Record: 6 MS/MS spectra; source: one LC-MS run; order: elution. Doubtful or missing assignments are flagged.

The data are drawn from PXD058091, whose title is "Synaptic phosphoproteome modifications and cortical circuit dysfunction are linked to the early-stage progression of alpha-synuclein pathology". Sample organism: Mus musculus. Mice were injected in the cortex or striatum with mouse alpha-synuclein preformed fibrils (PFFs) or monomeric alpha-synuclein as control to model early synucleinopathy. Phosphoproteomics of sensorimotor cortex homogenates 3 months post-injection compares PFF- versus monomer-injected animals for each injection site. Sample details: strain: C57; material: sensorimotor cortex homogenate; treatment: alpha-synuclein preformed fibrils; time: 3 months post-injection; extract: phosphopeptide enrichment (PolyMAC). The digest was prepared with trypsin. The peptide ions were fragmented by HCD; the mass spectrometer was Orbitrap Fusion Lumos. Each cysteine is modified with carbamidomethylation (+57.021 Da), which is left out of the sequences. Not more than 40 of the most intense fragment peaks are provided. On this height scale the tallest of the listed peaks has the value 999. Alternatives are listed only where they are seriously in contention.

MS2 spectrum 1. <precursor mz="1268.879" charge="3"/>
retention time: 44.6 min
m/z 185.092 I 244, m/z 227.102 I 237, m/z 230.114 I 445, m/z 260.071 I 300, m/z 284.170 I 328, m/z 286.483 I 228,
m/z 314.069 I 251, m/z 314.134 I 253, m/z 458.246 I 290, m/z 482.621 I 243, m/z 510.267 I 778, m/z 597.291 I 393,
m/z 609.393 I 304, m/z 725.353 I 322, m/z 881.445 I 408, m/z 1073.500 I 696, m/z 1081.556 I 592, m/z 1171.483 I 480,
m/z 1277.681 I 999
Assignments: nothing assigned
Top candidate: no confident match
Precursor neutral mass: 3803.615 Da

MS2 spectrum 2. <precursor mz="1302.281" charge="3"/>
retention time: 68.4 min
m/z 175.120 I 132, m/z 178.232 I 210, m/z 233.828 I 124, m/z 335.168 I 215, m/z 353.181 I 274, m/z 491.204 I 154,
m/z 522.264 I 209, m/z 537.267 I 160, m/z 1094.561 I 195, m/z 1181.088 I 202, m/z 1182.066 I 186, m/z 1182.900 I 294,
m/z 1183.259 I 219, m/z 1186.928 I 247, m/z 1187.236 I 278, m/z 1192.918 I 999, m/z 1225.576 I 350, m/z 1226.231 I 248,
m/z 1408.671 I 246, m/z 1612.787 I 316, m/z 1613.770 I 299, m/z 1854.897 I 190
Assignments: nothing assigned
Top candidate: unassigned
Precursor neutral mass: 3903.821 Da

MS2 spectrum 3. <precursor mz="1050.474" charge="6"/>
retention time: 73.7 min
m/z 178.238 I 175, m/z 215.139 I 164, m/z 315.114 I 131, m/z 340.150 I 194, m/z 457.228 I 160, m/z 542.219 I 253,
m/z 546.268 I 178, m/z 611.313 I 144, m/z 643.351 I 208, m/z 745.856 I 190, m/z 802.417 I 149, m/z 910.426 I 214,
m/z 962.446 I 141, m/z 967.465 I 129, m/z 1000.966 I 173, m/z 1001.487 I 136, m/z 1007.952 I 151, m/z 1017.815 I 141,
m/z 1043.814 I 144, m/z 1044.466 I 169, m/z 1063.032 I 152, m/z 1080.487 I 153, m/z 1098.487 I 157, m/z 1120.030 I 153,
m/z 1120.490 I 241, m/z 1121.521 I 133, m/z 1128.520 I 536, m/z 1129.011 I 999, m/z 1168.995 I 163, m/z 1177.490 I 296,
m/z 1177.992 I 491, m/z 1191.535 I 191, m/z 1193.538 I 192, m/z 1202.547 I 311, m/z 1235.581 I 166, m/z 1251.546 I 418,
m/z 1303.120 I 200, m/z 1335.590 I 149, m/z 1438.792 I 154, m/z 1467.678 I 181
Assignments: nothing assigned
Top candidate: no reliable match
Precursor neutral mass: 6296.800 Da

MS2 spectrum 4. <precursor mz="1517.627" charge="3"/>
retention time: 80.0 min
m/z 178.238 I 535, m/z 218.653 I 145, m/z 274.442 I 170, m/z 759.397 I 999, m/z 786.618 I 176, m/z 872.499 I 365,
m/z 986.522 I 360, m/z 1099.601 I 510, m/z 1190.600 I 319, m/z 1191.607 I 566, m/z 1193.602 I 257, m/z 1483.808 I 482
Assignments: nothing assigned
Top candidate: none found
Precursor neutral mass: 4549.859 Da

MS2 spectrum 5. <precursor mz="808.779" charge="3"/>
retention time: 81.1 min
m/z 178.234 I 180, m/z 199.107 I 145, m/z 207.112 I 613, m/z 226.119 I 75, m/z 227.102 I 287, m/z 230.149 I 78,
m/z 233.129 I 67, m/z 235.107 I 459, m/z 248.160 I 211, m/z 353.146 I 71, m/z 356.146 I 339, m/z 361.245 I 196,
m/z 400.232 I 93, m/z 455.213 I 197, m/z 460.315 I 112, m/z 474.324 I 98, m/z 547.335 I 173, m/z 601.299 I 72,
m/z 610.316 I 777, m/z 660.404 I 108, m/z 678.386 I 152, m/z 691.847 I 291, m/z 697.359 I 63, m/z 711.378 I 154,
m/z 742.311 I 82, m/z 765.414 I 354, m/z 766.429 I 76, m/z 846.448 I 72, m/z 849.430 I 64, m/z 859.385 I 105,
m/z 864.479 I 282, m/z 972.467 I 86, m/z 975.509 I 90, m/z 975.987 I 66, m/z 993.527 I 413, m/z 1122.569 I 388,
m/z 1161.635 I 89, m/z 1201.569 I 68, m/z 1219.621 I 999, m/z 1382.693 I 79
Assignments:
mz,ion
1219.621,b11
610.316,b11++
248.160,y2
361.245,y3
975.509,b17++
230.149,y2-H2O
601.299,b11-H2O++
Top candidate: LFQGQRAAM(+15.99)LSLLRYNANLTK (prob. 0.55)
Precursor neutral mass: 2423.315 Da

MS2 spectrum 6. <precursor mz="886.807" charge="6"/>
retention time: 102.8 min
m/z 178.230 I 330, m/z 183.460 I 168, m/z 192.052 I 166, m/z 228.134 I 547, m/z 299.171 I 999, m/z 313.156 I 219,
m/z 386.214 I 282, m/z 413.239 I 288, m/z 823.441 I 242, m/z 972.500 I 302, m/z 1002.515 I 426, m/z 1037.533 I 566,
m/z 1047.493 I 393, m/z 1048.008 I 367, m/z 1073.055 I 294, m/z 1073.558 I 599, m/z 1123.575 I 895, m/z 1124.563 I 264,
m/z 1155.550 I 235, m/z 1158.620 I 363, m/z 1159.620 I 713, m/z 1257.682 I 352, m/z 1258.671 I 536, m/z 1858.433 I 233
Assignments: nothing assigned
Top candidate: no peptide assigned
Precursor neutral mass: 5314.798 Da